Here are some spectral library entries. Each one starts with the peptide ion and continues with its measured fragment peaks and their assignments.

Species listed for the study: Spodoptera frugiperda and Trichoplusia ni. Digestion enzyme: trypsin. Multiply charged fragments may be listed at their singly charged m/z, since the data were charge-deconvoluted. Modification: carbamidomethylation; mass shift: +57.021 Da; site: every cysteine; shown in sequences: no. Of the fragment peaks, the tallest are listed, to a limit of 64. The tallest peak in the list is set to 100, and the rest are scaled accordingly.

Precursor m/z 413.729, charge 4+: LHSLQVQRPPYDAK
129.103	32	y_1-H2O
130.086	15	y_1-NH3
147.113	35	y_1
157.134	39	?
159.077	3	?
173.129	4	?
175.119	7	?
183.113	34	?
185.129	90	?
197.128	6	?
200.140	6	y_2-H2O
201.087	8	?
201.124	8	y_2-NH3
202.086	20	?
204.102	36	?
212.139	38	?
218.150	71	y_2
225.098	6	?
229.118	28	?
230.080	5	?
232.144	3	?
234.125	8	?
251.151	49	b_2
267.654	5	?
268.141	16	?
276.167	5	?
285.103	6	?
285.168	7	?
287.177	4	?
300.155	18	?
314.171	100	?
320.172	22	b_3-H2O
333.177	7	y_3
338.182	60	b_3
343.166	7	?
348.166	6	?
376.148	4	internal PYD
384.233	6	internal VQR
405.748	16	?
423.728	6	y_7++
433.256	23	b_4-H2O
450.285	5	?
451.271	16	b_4
468.294	20	?
473.204	15	internal PPYD
474.908	5	?
478.756	5	y_8-H2O++
481.785	4	b_8++
579.330	13	b_5
587.351	5	?
616.301	14	?
629.302	7	?
650.288	20	?
690.347	27	y_6
714.289	25	?
740.336	7	?
757.362	78	?
856.433	40	?
927.468	5	?
957.483	29	y_8-NH3
967.468	25	?
974.503	45	y_8
1073.581	41	y_9
1184.605	22	y_10-NH3
Est. probability: 0.99